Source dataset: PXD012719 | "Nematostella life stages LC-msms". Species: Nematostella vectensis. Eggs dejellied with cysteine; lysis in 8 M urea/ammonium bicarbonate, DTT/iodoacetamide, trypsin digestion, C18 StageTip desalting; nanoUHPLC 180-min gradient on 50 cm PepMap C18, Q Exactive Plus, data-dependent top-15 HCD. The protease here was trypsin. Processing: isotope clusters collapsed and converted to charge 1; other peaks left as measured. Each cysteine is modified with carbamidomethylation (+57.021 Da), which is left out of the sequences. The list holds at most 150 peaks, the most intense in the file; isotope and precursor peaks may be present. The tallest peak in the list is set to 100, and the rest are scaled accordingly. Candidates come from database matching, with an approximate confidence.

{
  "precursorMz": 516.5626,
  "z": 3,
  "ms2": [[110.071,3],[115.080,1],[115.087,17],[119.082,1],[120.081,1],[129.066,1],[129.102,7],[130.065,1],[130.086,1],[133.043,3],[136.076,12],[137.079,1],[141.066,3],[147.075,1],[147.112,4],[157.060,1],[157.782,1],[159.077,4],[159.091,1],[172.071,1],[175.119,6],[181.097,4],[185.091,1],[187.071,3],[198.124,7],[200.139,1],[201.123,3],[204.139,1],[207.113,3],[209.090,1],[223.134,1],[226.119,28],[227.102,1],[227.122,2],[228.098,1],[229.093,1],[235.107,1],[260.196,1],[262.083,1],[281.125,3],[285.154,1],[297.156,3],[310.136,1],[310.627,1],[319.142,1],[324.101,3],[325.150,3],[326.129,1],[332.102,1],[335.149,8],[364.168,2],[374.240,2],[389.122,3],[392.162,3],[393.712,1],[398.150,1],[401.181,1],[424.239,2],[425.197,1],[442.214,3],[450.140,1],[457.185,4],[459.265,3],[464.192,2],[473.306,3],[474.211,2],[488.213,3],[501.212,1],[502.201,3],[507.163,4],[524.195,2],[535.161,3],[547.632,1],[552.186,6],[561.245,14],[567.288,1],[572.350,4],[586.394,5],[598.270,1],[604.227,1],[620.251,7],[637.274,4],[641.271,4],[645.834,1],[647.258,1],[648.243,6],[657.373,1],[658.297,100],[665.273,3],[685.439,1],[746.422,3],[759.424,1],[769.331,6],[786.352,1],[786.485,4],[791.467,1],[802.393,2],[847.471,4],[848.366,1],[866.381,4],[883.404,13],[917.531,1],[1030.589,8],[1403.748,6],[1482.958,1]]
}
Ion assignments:
- imm. C(cam), 133.043
- imm. Y, 136.076
- imm. Y 13C, 137.079
- GN internal, 172.071
- y1, 175.119
- PQ-CO internal, 198.124
- PE-H2O internal, 209.090
- PQ internal, 226.119
- PE internal, 227.102
- PQ internal 13C, 227.122
- GNG internal, 229.093
- y4^2, 281.125
- NGI internal, 285.154
- b2, 324.101
- CGN internal, 332.102
- y2, 335.149
- CGNG internal, 389.122
- y7^2, 442.214
- y3, 464.192
- a5, 524.195
- b5-NH3, 535.161
- b5, 552.186
- y4, 561.245
- a6, 637.274
- y5-NH3, 641.271
- b6-H2O, 647.258
- b6-NH3, 648.243
- y5, 658.297
- b6, 665.273
- y6-NH3, 769.331
- y6, 786.352
- y7-NH3, 866.381
- y7, 883.404
Likeliest peptide: YCGNGIPQPPECR
ID confidence: very high, 99%
PTMs: only the fixed ones
Chemical formula: C64H98N20O21S2
Calculated monoisotopic mass: 1546.6657 Da
Precursor error: +0.2 ppm
Intensity explained: 60%
Backbone bonds with an ion: 9 of 12
Measured neutral mass: 1546.666 Da
Residues whose order the peaks leave open: Y1-C2, G3-G5